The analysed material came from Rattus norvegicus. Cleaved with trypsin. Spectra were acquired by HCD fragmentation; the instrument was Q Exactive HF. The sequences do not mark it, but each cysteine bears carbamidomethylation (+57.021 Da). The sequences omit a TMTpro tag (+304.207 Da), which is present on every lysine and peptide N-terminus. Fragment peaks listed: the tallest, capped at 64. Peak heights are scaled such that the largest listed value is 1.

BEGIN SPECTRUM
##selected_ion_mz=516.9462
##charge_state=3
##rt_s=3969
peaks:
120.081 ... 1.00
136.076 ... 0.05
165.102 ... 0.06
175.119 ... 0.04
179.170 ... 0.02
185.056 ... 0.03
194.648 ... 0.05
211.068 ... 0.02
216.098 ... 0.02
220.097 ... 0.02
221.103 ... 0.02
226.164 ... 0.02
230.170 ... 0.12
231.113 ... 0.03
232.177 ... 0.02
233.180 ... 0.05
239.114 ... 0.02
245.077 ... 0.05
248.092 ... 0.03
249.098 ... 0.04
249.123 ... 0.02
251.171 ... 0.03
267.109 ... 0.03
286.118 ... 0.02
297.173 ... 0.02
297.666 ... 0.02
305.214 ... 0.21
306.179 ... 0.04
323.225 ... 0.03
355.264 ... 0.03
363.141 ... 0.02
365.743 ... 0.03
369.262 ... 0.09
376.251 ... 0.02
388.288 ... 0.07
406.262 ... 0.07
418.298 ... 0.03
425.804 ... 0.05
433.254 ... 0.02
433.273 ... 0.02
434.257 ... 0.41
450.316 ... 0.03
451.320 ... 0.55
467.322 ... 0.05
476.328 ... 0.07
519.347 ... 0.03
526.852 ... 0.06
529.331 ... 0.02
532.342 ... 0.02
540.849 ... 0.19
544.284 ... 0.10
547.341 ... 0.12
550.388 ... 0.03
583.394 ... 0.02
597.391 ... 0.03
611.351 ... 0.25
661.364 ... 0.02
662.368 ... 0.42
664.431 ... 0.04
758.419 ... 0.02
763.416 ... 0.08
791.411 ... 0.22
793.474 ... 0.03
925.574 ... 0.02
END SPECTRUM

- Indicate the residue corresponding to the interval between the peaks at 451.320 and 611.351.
  The gap amounts to 160.031; the matching residue is cysteine (C) with carbamidomethylation at residue mass 160.031.

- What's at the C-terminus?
  Lysine, symbol K.

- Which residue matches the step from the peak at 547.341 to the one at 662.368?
  With a residue mass of 115.027, aspartate (D) matches the gap of 115.027.

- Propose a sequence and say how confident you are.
  EIDEFCK (prob. 99%)

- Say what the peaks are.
  120.081 (imm. F), 226.164 (y1++), 245.077 (int(DE)), 297.666 (y2-NH3++), 305.214 (tag ion), 306.179 (y2++), 406.262 (a1), 434.257 (b1), 451.320 (y1), 519.347 (a2), 529.331 (b2-H2O), 547.341 (b2), 611.351 (y2), 662.368 (b3), 758.419 (y3), 763.416 (a4), 791.411 (b4)

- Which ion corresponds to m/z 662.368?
  At m/z 662.368: b3, corresponding to the first 3 residues (EID), charge 1+.

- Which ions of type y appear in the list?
  y1, y2 and y3.